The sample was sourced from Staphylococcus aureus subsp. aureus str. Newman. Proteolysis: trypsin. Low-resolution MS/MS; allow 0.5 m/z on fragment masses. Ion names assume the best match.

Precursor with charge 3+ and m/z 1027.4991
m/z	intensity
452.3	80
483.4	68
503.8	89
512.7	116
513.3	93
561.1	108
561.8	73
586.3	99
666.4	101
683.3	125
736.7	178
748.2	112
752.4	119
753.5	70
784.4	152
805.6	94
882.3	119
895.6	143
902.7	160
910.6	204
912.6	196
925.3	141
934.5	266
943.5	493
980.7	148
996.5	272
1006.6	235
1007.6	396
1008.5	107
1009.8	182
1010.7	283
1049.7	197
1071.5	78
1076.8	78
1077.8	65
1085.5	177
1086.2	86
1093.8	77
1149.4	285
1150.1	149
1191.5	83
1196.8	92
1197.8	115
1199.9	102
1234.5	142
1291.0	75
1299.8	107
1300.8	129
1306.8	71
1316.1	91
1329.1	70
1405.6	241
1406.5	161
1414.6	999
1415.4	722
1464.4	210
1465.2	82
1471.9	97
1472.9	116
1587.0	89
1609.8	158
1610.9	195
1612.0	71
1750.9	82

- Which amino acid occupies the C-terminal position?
  K = lysine.

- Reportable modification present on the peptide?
  Yes, it has a heavy SILAC label on R1 and a heavy SILAC label on K28.

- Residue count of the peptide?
  A total of 28 residues.

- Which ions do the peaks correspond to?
  483.4: y5
683.3: y7
784.4: y8
912.6: y9
1049.7: y10
1196.8: y11
1471.9: y14
736.7: y14 2+
1587.0: y15
980.7: y18 2+
1086.2: y20 2+
452.3: b4
752.4: b6
910.6: b8
1609.8: b14
805.6: b14 2+
1085.5: b19 2+
1149.4: b20 2+
1199.9: b21 2+
1299.8: b23 2+
1414.6: b26 2+
1006.6: b9-H2O
996.5: a9
666.4: b12 2+ or y7-NH3
748.2: b13 2+ or y21 3+
1007.6: b18-H2O 2+ or b9-NH3
753.5: b6 M+1
1610.9: b14 M+1

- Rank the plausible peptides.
  R[Label:13C(6)15N(4)]GVEYHSANPPLYDSSTFHQTSLGGDVK[Label:13C(6)15N(2)]
Match confidence: secure, 99%
Alternatives: none